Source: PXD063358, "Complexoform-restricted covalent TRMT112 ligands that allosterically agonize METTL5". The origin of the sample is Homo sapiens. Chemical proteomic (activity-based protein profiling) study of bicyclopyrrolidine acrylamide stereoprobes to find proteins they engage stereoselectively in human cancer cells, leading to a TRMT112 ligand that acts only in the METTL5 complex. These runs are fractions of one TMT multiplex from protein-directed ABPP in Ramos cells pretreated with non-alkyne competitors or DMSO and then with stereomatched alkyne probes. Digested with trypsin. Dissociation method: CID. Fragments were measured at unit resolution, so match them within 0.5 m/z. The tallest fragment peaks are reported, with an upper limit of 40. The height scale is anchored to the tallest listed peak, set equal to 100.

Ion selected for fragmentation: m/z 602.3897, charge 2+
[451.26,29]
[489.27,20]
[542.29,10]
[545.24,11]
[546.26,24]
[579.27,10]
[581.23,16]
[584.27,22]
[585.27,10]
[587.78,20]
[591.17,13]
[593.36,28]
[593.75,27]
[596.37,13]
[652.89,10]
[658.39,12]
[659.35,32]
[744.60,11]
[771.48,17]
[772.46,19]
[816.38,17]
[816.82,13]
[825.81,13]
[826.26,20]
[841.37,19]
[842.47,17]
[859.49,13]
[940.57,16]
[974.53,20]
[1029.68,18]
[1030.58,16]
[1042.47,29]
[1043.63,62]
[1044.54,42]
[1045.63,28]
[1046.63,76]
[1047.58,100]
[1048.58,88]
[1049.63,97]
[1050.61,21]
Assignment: (tmtpro)-GAILLSVAR (99%)
Elemental formula: C48[13C]7H99N13[15N]2O14
Error: -1.9 ppm
Matched intensity: 19%
Bond coverage: 7 of 8
From protein: General transcription and DNA repair factor IIH helicase subunit XPD (ERCC2, P18074)
Position in protein: 593-601
Protein's organism: Homo sapiens
Annotation: 545.24: y5 | 658.39: y6 | 771.48: y7 | 842.47: y8 | 546.26: b3 | 659.35: b4 | 772.46: b5 | 859.49: b6 | 1029.68: b8 | 940.57: b7-H2O | 593.36: precursor-H2O++